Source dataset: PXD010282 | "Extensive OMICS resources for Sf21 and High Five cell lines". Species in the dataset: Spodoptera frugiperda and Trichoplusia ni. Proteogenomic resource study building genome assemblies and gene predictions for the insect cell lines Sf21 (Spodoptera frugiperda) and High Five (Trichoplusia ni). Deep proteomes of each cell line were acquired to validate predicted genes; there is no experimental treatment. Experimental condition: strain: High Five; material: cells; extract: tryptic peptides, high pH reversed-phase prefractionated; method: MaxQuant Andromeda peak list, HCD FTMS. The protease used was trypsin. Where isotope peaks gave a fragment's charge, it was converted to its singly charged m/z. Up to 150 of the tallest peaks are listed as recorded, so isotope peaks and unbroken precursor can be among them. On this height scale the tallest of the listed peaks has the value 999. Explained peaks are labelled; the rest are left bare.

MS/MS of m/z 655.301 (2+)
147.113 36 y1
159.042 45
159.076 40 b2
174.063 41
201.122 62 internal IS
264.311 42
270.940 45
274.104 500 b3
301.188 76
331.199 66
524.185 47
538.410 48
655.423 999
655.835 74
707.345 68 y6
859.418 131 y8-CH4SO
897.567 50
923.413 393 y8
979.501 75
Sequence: TGDISEAM(+15.99)NDLK, 90%
Elemental formula: C52H88N14O23S | Theoretical neutral mass: 1308.5867 Da | Explained intensity: 43% | Observed mass: 1308.587 Da